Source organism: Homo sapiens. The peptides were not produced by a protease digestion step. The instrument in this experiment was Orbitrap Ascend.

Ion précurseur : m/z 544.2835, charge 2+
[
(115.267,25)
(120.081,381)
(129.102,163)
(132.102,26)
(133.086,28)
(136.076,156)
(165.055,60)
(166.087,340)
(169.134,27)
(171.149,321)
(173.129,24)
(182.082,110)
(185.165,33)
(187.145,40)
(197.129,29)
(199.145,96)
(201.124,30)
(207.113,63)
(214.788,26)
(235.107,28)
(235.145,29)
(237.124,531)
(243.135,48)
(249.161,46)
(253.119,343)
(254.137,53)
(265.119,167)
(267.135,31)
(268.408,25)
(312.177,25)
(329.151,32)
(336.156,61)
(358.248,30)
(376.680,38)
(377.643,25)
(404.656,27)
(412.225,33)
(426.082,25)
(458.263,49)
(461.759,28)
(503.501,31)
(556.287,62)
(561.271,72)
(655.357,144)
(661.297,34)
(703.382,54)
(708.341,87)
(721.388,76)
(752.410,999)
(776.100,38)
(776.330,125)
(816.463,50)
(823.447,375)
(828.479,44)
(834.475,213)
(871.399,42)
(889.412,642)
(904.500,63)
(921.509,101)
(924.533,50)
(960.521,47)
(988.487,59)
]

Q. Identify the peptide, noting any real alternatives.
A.
1. TYAPVAFRY [very strong, 98%]

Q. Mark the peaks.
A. 120.08 [imm(F)], 136.08 [imm(Y)], 169.13 [internal PV-CO], 182.08 [y1], 197.13 [internal PV], 207.11 [internal YA-CO], 235.11 [internal YA], 237.12 [a2], 265.12 [b2], 336.16 [b3], 412.23 [y7^2], 556.29 [y4], 655.36 [y5], 752.41 [y6], 823.45 [y7]